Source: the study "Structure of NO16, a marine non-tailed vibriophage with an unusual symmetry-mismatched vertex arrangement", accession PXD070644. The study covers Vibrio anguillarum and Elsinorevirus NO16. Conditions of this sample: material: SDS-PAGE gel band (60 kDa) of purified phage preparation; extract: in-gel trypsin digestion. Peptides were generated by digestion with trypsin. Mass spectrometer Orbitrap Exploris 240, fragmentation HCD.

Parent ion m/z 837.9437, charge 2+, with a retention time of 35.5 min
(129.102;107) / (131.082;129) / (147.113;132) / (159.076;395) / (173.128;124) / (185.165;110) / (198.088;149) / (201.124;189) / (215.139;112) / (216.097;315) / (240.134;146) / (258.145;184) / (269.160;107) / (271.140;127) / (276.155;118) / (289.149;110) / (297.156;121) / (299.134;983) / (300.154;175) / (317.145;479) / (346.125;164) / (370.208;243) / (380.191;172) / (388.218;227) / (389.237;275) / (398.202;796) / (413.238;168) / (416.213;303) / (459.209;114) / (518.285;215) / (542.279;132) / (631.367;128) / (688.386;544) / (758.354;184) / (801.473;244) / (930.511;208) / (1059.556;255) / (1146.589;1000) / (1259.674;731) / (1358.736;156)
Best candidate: TGGTVISEEIGLELEK
Conf.: very strong, 99%
Molecular formula: C72H123N17O28 | Error: +0.3 ppm | Matched intensity: 86% | Cleavages seen: 14 of 15
Annotated peaks: 129.102: y1-H2O | 131.082: a2 | 147.113: y1 | 159.076: b2 | 173.128: internal TV-CO | 198.088: b3-H2O | 201.124: internal TV | 216.097: b3 | 258.145: y2-H2O | 276.155: y2 | 289.149: a4 | 299.134: b4-H2O | 300.154: internal EIG | 317.145: b4 | 346.125: internal SEE | 388.218: a5 | 389.237: y3 | 398.202: b5-H2O | 413.238: internal EIGL | 416.213: b5 | 459.209: internal ISEE | 518.285: y4 | 631.367: y5 | 688.386: y6 | 801.473: y7 | 930.511: y8 | 1059.556: y9 | 1146.589: y10 | 1259.674: y11 | 1358.736: y12